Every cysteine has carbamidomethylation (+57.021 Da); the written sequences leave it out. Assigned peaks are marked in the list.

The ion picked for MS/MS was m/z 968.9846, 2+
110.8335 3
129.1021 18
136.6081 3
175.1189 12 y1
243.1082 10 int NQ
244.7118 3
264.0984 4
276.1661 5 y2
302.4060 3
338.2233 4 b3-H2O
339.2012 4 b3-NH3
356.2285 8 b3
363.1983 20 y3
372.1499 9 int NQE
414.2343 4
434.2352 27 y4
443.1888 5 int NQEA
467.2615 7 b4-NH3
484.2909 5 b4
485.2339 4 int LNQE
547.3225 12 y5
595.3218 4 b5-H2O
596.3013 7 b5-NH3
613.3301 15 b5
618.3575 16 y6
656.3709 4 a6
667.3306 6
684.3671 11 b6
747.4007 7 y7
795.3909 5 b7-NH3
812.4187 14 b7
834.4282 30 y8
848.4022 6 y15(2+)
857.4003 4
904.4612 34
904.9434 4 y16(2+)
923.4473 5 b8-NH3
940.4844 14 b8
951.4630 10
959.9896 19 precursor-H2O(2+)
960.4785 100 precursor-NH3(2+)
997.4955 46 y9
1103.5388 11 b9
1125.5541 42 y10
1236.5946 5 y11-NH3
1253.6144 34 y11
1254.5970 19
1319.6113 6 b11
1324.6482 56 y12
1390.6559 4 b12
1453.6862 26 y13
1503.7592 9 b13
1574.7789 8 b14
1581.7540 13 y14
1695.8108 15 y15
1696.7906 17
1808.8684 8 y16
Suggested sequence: KLNQEAQQYSEALASTR
Probability: 99%
Alternatives: none
Precursor error: -5.4 ppm; Share of listed intensity explained: 84%; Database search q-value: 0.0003; From protein: Golgi-associated plant pathogenesis-related protein 1 (Glipr2, A0A8I5ZKH6); Precursor neutral mass: 1935.955 Da; Residues the ladder does not order: none

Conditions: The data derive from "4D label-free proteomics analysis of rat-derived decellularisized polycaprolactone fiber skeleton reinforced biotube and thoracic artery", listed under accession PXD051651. The sample material stems from Rattus norvegicus. The sample: material: decellularized polycaprolactone fiber reinforced biotube. Proteins were subjected to digestion with trypsin. The spectra come from Orbitrap Fusion, and fragmentation was by HCD.